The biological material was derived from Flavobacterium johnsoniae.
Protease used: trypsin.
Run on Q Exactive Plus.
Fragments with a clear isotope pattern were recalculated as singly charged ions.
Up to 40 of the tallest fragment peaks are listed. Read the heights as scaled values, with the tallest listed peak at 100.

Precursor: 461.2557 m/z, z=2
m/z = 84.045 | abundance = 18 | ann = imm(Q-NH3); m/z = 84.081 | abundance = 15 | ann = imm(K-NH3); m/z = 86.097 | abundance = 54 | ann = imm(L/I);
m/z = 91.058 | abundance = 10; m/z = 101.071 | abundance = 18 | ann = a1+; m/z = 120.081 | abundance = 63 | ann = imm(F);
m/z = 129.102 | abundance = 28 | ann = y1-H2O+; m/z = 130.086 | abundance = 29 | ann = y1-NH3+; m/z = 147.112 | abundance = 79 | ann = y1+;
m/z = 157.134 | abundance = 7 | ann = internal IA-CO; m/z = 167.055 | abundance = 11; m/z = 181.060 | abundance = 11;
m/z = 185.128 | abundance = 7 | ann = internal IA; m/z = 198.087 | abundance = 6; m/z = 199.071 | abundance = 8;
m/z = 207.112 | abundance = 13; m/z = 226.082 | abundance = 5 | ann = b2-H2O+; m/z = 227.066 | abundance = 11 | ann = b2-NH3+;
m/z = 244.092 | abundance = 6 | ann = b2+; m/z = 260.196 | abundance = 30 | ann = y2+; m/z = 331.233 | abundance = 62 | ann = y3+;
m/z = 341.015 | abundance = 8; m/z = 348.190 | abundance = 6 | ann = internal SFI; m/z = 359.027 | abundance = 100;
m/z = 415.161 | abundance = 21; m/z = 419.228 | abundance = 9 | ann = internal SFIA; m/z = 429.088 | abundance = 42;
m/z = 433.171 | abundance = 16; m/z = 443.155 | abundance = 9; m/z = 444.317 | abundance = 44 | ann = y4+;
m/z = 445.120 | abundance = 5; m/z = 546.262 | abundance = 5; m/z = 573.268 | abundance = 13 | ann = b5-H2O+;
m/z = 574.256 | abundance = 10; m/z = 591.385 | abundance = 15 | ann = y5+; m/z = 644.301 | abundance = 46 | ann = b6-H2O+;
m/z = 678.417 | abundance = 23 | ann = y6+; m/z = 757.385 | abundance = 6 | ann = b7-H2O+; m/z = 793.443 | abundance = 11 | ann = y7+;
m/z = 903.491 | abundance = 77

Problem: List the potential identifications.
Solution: QDSFIAIK
Conf.: 99%